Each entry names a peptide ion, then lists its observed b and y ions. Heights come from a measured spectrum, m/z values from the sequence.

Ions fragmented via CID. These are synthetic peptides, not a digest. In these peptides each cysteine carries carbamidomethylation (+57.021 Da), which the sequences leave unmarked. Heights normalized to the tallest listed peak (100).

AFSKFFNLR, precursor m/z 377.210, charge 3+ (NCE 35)
  x=144.6051 y=1 <y2^2>
  x=175.1190 y=1 <y1>
  x=201.6266 y=1 <y3^2>
  x=217.6235 y=1 <b4^2>
  x=219.1128 y=10 <b2>
  x=275.1608 y=1 <y4^2>
  x=288.2030 y=1 <y2>
  x=291.1577 y=1 <b5^2>
  x=306.1448 y=1 <b3>
  x=348.6950 y=1 <y5^2>
  x=364.6920 y=1 <b6^2>
  x=402.2459 y=3 <y3>
  x=412.7425 y=2 <y6^2>
  x=421.7134 y=1 <b7^2>
  x=434.2398 y=1 <b4>
  x=456.2585 y=100 <y7^2>
  x=478.2554 y=1 <b8^2>
  x=529.7927 y=7 <y8^2>
  x=549.3143 y=1 <y4>
  x=581.3082 y=1 <b5>
  x=696.3828 y=2 <y5>
  x=728.3766 y=1 <b6>
  x=824.4777 y=1 <y6>
  x=842.4196 y=1 <b7>

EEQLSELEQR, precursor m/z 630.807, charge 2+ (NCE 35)
  x=259.0925 y=2 <b2>
  x=303.1775 y=20 <y2>
  x=337.6770 y=1 <y5^2>
  x=381.1931 y=1 <y6^2>
  x=387.1510 y=7 <b3>
  x=432.2201 y=46 <y3>
  x=437.7351 y=1 <y7^2>
  x=500.2351 y=11 <b4>
  x=501.7644 y=19 <y8^2>
  x=545.3042 y=42 <y4>
  x=566.2856 y=2 <y9^2>
  x=587.2672 y=9 <b5>
  x=674.3468 y=36 <y5>
  x=716.3098 y=5 <b6>
  x=761.3788 y=100 <y6>
  x=829.3938 y=10 <b7>
  x=874.4629 y=24 <y7>
  x=958.4364 y=6 <b8>
  x=1002.5214 y=10 <y8>
  x=1086.4950 y=4 <b9>
  x=1131.5641 y=1 <y9>

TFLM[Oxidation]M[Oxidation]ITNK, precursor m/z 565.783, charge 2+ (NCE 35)
  x=249.1234 y=33 <b2>
  x=261.1557 y=14 <y2>
  x=311.6651 y=1 <y5^2>
  x=362.2034 y=42 <y3>
  x=362.2074 y=42 <b3>
  x=385.1828 y=2 <y6^2>
  x=441.7248 y=71 <y7^2>
  x=475.2875 y=8 <y4>
  x=509.2428 y=11 <b4>
  x=515.2590 y=15 <y8^2>
  x=622.3229 y=20 <y5>
  x=656.2783 y=6 <b5>
  x=769.3583 y=68 <y6>
  x=769.3623 y=68 <b6>
  x=870.4100 y=14 <b7>
  x=882.4423 y=100 <y7>
  x=984.4529 y=7 <b8>
  x=1029.5107 y=1 <y8>

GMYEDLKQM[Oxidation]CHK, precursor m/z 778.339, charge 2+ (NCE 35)
  x=284.1717 y=16 <y2>
  x=352.1326 y=18 <b3>
  x=419.1942 y=6 <b7^2>
  x=424.1993 y=7 <y6^2>
  x=444.2024 y=32 <y3>
  x=480.7413 y=43 <y7^2>
  x=481.1751 y=43 <b4>
  x=483.2235 y=6 <b8^2>
  x=538.2548 y=21 <y8^2>
  x=556.7412 y=5 <b9^2>
  x=591.2378 y=45 <y4>
  x=596.2021 y=34 <b5>
  x=602.7761 y=24 <y9^2>
  x=684.3077 y=84 <y10^2>
  x=705.2859 y=73 <b11^2>
  x=709.2861 y=77 <b6>
  x=719.2963 y=100 <y5>
  x=837.3811 y=14 <b7>
  x=847.3913 y=82 <y6>
  x=960.4753 y=97 <y7>
  x=965.4397 y=38 <b8>
  x=1075.5023 y=38 <y8>
  x=1112.4751 y=20 <b9>
  x=1204.5449 y=19 <y9>
  x=1272.5057 y=19 <b10>
  x=1367.6083 y=7 <y10>
  x=1409.5647 y=15 <b11>

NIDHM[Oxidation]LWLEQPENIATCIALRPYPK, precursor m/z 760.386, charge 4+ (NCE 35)
  x=228.1343 y=1 <b2>
  x=244.1656 y=1 <y2>
  x=252.6445 y=1 <y4^2>
  x=258.4938 y=1 <y6^3>
  x=282.1728 y=1 <y7^3>
  x=314.1314 y=1 <b5^2>
  x=319.8675 y=1 <y8^3>
  x=343.1612 y=1 <b3>
  x=373.2111 y=1 <y9^3>
  x=387.2371 y=1 <y6^2>
  x=407.2289 y=1 <y3>
  x=430.5727 y=1 <y11^3>
  x=463.7131 y=4 <b7^2>
  x=468.2674 y=1 <y12^3>
  x=480.2201 y=1 <b4>
  x=504.2816 y=1 <y4>
  x=506.2817 y=3 <y13^3>
  x=520.2551 y=6 <b8^2>
  x=549.2958 y=1 <y14^3>
  x=559.3130 y=1 <y9^2>
  x=584.7764 y=18 <b9^2>
  x=609.8368 y=3 <y10^2>
  x=624.3330 y=3 <y16^3>
  x=627.2555 y=32 <b5>
  x=645.3553 y=8 <y11^2>
  x=648.8057 y=27 <b10^2>
  x=660.3828 y=4 <y5>
  x=667.3472 y=5 <y17^3>
  x=697.3321 y=8 <b11^2>
  x=740.3396 y=9 <b6>
  x=804.7630 y=2 <y20^3>
  x=818.8749 y=3 <b13^2>
  x=823.4402 y=4 <y14^2>
  x=844.5040 y=1 <y7>
  x=853.7748 y=2 <y21^3>
  x=871.9666 y=100 <y15^2>
  x=875.4169 y=3 <b14^2>
  x=878.1052 y=2 <b22^3>
  x=899.4611 y=2 <y22^3>
  x=926.4189 y=14 <b7>
  x=932.4597 y=13 <b23^3>
  x=935.9958 y=31 <y16^2>
  x=937.8034 y=12 <y23^3>
  x=957.5880 y=1 <y8>
  x=961.4593 y=2 <b16^2>
  x=964.8105 y=1 <b24^3>
  x=975.4981 y=4 <y24^3>
  x=1000.5172 y=23 <y17^2>
  x=1039.5029 y=12 <b8>
  x=1041.4746 y=4 <b17^2>
  x=1057.0592 y=10 <y18^2>
  x=1117.6187 y=1 <y9>
  x=1133.5352 y=1 <b19^2>
  x=1168.5455 y=4 <b9>
  x=1206.6409 y=1 <y20^2>
  x=1218.6664 y=1 <y10>
  x=1268.1278 y=1 <b21^2>
  x=1289.7035 y=1 <y11>
  x=1296.6041 y=3 <b10>
  x=1316.6542 y=1 <b22^2>
  x=1348.6880 y=1 <y22^2>
  x=1402.7875 y=1 <y12>
  x=1446.7122 y=1 <b24^2>

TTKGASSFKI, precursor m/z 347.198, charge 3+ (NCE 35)
  x=132.1019 y=9 <y1>
  x=166.1024 y=1 <b3^2>
  x=203.1026 y=12 <b2>
  x=204.1363 y=3 <y3^2>
  x=230.1317 y=8 <b5^2>
  x=247.6523 y=18 <y4^2>
  x=273.6477 y=16 <b6^2>
  x=291.1683 y=27 <y5^2>
  x=317.1638 y=6 <b7^2>
  x=326.6869 y=100 <y6^2>
  x=331.1976 y=9 <b3>
  x=355.1976 y=1 <y7^2>
  x=388.2191 y=4 <b4>
  x=407.2653 y=23 <y3>
  x=419.2451 y=43 <y8^2>
  x=454.7455 y=21 <b9^2>
  x=459.2562 y=15 <b5>
  x=469.7689 y=82 <y9^2>
  x=494.2973 y=29 <y4>
  x=546.2882 y=8 <b6>
  x=581.3293 y=9 <y5>
  x=633.3203 y=1 <b7>
  x=652.3665 y=1 <y6>
  x=709.3879 y=2 <y7>
  x=780.3887 y=3 <b8>

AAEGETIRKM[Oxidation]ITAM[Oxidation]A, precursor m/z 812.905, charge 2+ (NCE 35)
  x=237.0903 y=5 <y2>
  x=272.1241 y=1 <b3>
  x=308.1275 y=9 <y3>
  x=329.1456 y=2 <b4>
  x=399.1984 y=2 <y7^2>
  x=409.1751 y=14 <y4>
  x=458.1881 y=6 <b5>
  x=522.2592 y=23 <y5>
  x=552.2793 y=18 <b10^2>
  x=559.2358 y=10 <b6>
  x=584.3149 y=18 <y10^2>
  x=608.8214 y=26 <b11^2>
  x=648.8361 y=6 <y11^2>
  x=659.3452 y=30 <b12^2>
  x=669.2946 y=16 <y6>
  x=672.3199 y=7 <b7>
  x=677.3469 y=100 <y12^2>
  x=694.8638 y=49 <b13^2>
  x=741.8682 y=34 <y13^2>
  x=768.3815 y=42 <b14^2>
  x=777.3867 y=54 <y14^2>
  x=797.3896 y=14 <y7>
  x=828.4210 y=40 <b8>
  x=953.4907 y=16 <y8>
  x=956.5160 y=44 <b9>
  x=1066.5747 y=7 <y9>
  x=1103.5514 y=37 <b10>
  x=1167.6224 y=17 <y10>
  x=1216.6354 y=36 <b11>
  x=1296.6650 y=1 <y11>
  x=1317.6831 y=10 <b12>
  x=1353.6865 y=1 <y12>
  x=1388.7202 y=12 <b13>

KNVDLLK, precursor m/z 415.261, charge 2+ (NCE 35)
  x=147.1128 y=20 <y1>
  x=229.1239 y=2 <b4^2>
  x=243.1452 y=7 <b2>
  x=260.1969 y=12 <y2>
  x=294.1918 y=3 <y5^2>
  x=342.2080 y=9 <b6^2>
  x=342.2136 y=9 <b3>
  x=351.2133 y=13 <y6^2>
  x=373.2809 y=45 <y3>
  x=457.2405 y=24 <b4>
  x=488.3079 y=14 <y4>
  x=570.3246 y=14 <b5>
  x=587.3763 y=22 <y5>
  x=683.4086 y=29 <b6>
  x=701.4192 y=100 <y6>

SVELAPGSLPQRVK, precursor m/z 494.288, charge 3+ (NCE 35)
  x=147.1128 y=1 <y1>
  x=187.1077 y=9 <b2>
  x=246.1812 y=1 <y2>
  x=314.2005 y=1 <y5^2>
  x=316.1503 y=3 <b3>
  x=370.7425 y=1 <y6^2>
  x=402.2823 y=1 <y3>
  x=414.2585 y=1 <y7^2>
  x=429.2344 y=2 <b4>
  x=442.7693 y=2 <y8^2>
  x=500.2715 y=1 <b5>
  x=526.8142 y=10 <y10^2>
  x=530.3409 y=1 <y4>
  x=583.3562 y=11 <y11^2>
  x=597.3243 y=1 <b6>
  x=618.3408 y=1 <b12^2>
  x=627.3937 y=2 <y5>
  x=647.8775 y=100 <y12^2>
  x=667.8750 y=1 <b13^2>
  x=697.4117 y=1 <y13^2>
  x=740.4777 y=1 <y6>
  x=741.3777 y=1 <b8>
  x=827.5098 y=1 <y7>
  x=854.4618 y=1 <b9>
  x=884.5312 y=1 <y8>

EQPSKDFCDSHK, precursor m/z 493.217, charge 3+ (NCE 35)
  x=147.1128 y=1 <y1>
  x=186.1055 y=1 <y3^2>
  x=243.6190 y=1 <y4^2>
  x=258.1085 y=4 <b2>
  x=284.1717 y=1 <y2>
  x=323.6343 y=1 <y5^2>
  x=343.1612 y=1 <b6^2>
  x=355.1612 y=1 <b3>
  x=371.2037 y=1 <y3>
  x=397.1685 y=26 <y6^2>
  x=442.1932 y=1 <b4>
  x=454.6820 y=1 <y7^2>
  x=486.2307 y=4 <y4>
  x=496.7108 y=1 <b8^2>
  x=518.7295 y=2 <y8^2>
  x=554.2242 y=1 <b9^2>
  x=562.2455 y=3 <y9^2>
  x=610.7719 y=100 <y10^2>
  x=646.2614 y=2 <y5>
  x=666.2697 y=3 <b11^2>
  x=674.8011 y=1 <y11^2>
  x=685.3151 y=1 <b6>
  x=793.3298 y=1 <y6>
  x=832.3835 y=1 <b7>
  x=908.3567 y=1 <y7>
  x=1036.4517 y=1 <y8>

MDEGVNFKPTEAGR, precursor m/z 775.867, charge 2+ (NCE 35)
  x=232.1404 y=1 <y2>
  x=247.0747 y=3 <b2>
  x=303.1775 y=8 <y3>
  x=376.1173 y=1 <b3>
  x=379.7114 y=1 <y7^2>
  x=432.2201 y=1 <y4>
  x=433.1388 y=2 <b4>
  x=453.2456 y=1 <y8^2>
  x=461.2104 y=1 <b8^2>
  x=510.2671 y=8 <y9^2>
  x=532.2072 y=3 <b5>
  x=533.2678 y=3 <y5>
  x=559.8013 y=3 <y10^2>
  x=560.2606 y=3 <b10^2>
  x=588.3120 y=20 <y11^2>
  x=630.3206 y=100 <y6>
  x=646.2501 y=4 <b6>
  x=652.8333 y=75 <y12^2>
  x=660.3005 y=1 <b12^2>
  x=688.8112 y=1 <b13^2>
  x=710.3468 y=7 <y13^2>
  x=758.4155 y=38 <y7>
  x=793.3185 y=10 <b7>
  x=905.4839 y=20 <y8>
  x=921.4135 y=5 <b8>
  x=1018.4662 y=1 <b9>
  x=1019.5269 y=35 <y9>
  x=1118.5953 y=2 <y10>
  x=1119.5139 y=1 <b10>
  x=1175.6167 y=2 <y11>
  x=1248.5565 y=5 <b11>
  x=1304.6593 y=1 <y12>
  x=1319.5936 y=1 <b12>
  x=1376.6151 y=1 <b13>
  x=1419.6863 y=1 <y13>

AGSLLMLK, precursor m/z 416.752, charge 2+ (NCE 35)
  x=129.0659 y=16 <b2>
  x=147.1128 y=14 <y1>
  x=216.0979 y=16 <b3>
  x=260.1969 y=27 <y2>
  x=309.2064 y=1 <y5^2>
  x=329.1819 y=18 <b4>
  x=352.7224 y=35 <y6^2>
  x=381.2331 y=6 <y7^2>
  x=391.2374 y=53 <y3>
  x=442.2660 y=23 <b5>
  x=504.3214 y=97 <y4>
  x=573.3065 y=19 <b6>
  x=617.4055 y=35 <y5>
  x=686.3906 y=37 <b7>
  x=704.4375 y=100 <y6>
  x=761.4590 y=29 <y7>

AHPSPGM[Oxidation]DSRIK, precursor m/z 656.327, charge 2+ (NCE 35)
  x=209.1033 y=14 <b2>
  x=260.1969 y=1 <y2>
  x=274.1348 y=1 <b6^2>
  x=306.1561 y=1 <b3>
  x=383.1998 y=1 <y6^2>
  x=393.1881 y=4 <b4>
  x=416.2980 y=1 <y3>
  x=460.2369 y=7 <y8^2>
  x=490.2408 y=1 <b5>
  x=503.3300 y=11 <y4>
  x=547.2623 y=2 <b6>
  x=552.2793 y=100 <y10^2>
  x=583.2746 y=3 <b11^2>
  x=618.3569 y=1 <y5>
  x=620.8088 y=1 <y11^2>
  x=765.3923 y=1 <y6>
  x=809.3246 y=8 <b8>
  x=822.4138 y=1 <y7>
  x=896.3567 y=1 <b9>
  x=919.4666 y=12 <y8>
  x=1006.4986 y=2 <y9>
  x=1052.4578 y=1 <b10>
  x=1103.5514 y=55 <y10>
  x=1165.5419 y=1 <b11>